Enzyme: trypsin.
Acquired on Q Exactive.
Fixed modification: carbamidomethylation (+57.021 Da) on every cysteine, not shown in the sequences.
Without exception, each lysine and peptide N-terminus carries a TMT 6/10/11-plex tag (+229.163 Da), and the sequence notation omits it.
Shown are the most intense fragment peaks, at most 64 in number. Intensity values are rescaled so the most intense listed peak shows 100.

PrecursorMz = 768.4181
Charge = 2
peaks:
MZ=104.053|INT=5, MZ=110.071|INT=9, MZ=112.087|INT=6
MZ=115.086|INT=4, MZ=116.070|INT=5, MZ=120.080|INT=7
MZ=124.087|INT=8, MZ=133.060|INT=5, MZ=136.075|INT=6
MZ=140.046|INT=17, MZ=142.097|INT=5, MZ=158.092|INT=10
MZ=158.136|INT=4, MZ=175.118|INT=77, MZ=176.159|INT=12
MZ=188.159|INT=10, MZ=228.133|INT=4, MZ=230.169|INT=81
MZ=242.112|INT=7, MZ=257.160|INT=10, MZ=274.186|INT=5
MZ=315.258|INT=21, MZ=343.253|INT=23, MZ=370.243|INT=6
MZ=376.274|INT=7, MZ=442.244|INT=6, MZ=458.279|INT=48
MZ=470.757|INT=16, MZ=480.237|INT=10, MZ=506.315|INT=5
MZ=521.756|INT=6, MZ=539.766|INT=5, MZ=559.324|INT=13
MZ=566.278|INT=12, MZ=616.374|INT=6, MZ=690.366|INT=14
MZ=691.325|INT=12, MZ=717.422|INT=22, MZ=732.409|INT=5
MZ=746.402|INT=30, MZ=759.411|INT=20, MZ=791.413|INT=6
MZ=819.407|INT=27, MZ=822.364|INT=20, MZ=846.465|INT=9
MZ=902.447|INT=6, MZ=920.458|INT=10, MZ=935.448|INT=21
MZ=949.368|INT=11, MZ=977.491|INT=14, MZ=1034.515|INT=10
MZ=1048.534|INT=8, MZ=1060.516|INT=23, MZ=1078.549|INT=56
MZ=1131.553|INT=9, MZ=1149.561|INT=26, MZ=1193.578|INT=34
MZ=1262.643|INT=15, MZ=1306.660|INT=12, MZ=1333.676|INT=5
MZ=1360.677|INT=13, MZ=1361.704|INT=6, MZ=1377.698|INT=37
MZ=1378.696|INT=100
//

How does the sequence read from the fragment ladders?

The precursor has m/z 768.4181 and charge 2+, which gives a neutral mass of 1534.822 Da.

y series, C-terminal end first, starting from the mass of water plus a proton (19.018):
y1 175.118: +156.100 = R
y2 274.186: +99.068 = V
y? 616.374: +342.188 = perhaps R + W (order unknown)
y? 717.422: +101.048 = T
y? 846.465: +129.043 = E
y? 1193.578: +347.113 = a stretch that the mass alone does not identify
Mass difference, last y ion to MH+: 342.25 = L/I with the terminal +229.16

Beginning at a proton (1.007), read the b ions from the N-terminus:
b1 343.253: +342.246 = L/I with the terminal +229.16
b2 458.279: +115.026 = D
b3 559.324: +101.045 = T
b4 690.366: +131.042 = M
b5 819.407: +129.041 = E
b6 920.458: +101.051 = T
b? 1149.561: +229.103 = perhaps Q + T (order unknown)
b? 1262.643: +113.082 = L/I
b? 1361.704: +99.061 = V
Spacing between the final b ion and MH+ minus water: 156.11 = R

These steps get as far as LDTMET[229.103]LVR, leaving the gaps open. Mass does not tell L from I, so L stands for either.

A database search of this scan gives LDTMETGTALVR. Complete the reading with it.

GTA accounts for the 229.103 gap (calc. 229.106).
Calculated mass 1534.823 Da; observed 1534.822 Da.

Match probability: 99%
Matched peaks:
230.169: intact tag
175.118: y1+
458.279: b2+
1193.578: y11+
819.407: b5+
1149.561: b9+
1060.516: b8-H2O+
343.253: b1+
717.422: y7+
315.258: a1+
759.411: precursor-H2O++
1262.643: b10+
690.366: b4+
559.324: b3+
257.160: y2-NH3+
158.092: y1-NH3+
920.458: b6+
846.465: y8+
1131.553: b9-H2O+
112.087: imm(R-NH3)
902.447: b6-H2O+
1361.704: b11+
370.243: y3-NH3+
616.374: y6+
791.413: a5+
274.186: y2+
104.053: imm(M)